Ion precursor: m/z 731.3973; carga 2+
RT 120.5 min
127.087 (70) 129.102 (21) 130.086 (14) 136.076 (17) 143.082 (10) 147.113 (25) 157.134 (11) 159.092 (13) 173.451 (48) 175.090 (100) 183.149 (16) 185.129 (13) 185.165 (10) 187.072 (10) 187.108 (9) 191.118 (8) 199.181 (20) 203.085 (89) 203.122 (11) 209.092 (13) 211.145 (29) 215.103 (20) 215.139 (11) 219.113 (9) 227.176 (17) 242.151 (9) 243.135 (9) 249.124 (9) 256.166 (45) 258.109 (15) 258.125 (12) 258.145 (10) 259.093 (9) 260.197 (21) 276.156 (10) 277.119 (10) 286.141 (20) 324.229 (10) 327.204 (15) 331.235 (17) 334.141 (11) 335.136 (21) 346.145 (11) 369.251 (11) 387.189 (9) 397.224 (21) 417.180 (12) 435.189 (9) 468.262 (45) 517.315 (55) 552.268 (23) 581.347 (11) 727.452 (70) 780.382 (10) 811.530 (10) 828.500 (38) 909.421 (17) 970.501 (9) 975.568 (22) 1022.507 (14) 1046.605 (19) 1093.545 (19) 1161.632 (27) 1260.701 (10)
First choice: AALLAIEEVFEEK
Probability correct: 99%
PTMs: none; Molecular formula: C67H108N14O22; Calculated mass: 1460.7763 Da; Precursor mass error: +2.6 ppm; Share of listed intensity explained: 18%; Bond coverage: 9 of 12; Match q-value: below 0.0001; Protein: Methionine synthase (metH, D5RC65); Measured neutral mass: 1460.780 Da
Annotated peaks:
ion	m/z
y1-H2O	129.102
y1-NH3	130.086
b2	143.082
y1	147.113
b3	256.166
y2-H2O	258.145
y2	276.156
b4	369.251
y3-H2O	387.189
y4	552.268
y6	780.382
y7	909.421
y8	1022.507
y9	1093.545
Further peaks fit a co-eluting peptide: AMVDAFTPIWALK (2+), giving b2 203.085, y2 260.197, y3 331.235, b4 417.180, y4 517.315, y6 727.452, y7 828.500, y8 975.568, y9 1046.605, y10 1161.632, y11 1260.701

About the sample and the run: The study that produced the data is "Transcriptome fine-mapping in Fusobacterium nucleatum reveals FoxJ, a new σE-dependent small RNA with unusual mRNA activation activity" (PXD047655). The sample was prepared from Fusobacterium nucleatum subsp. nucleatum ATCC 23726. The sample: strain: ATCC 23726; material: cells; genome: NZ_CP028109.1. The sample was digested using trypsin. Fragmentation was carried out by HCD, with Orbitrap Fusion as the instrument.